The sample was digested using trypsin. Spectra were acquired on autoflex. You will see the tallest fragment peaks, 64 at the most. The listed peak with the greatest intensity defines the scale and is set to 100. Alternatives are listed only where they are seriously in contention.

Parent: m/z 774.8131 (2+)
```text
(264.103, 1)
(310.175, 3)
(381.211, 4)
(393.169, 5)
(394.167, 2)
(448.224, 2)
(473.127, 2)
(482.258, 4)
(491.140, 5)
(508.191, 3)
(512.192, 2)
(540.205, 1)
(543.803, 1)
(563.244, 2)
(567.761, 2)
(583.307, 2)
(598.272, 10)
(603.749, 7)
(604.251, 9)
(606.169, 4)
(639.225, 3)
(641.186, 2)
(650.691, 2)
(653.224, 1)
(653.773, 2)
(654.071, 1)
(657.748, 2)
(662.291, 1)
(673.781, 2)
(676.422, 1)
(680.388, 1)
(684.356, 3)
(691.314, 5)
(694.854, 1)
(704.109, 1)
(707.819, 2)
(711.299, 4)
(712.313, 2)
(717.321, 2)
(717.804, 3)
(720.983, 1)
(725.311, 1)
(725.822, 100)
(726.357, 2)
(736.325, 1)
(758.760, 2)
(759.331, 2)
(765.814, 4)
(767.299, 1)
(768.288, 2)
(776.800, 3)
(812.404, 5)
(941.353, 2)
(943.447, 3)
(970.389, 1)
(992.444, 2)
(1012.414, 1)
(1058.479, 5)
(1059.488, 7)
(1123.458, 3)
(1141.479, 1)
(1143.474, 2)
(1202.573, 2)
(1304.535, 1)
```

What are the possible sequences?
S(ph)WHDMQTTTAYK
Estimated probability: 0.99

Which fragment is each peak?
310.175 -> y2, 381.211 -> y3, 393.169 -> b3-H3PO4, 473.127 -> b3-H2O, 482.258 -> y4, 491.140 -> b3, 508.191 -> b4-H3PO4, 512.192 -> int. HDMQ, 583.307 -> y5, 598.272 -> y10++, 606.169 -> b4, 639.225 -> b5-H3PO4, 684.356 -> y6, 691.314 -> y11++, 725.822 -> precursor-H3PO4++, 765.814 -> precursor-H2O++, 767.299 -> b6-H3PO4, 812.404 -> y7, 943.447 -> y8, 1058.479 -> y9, 1141.479 -> b10-H3PO4, 1304.535 -> b11-H3PO4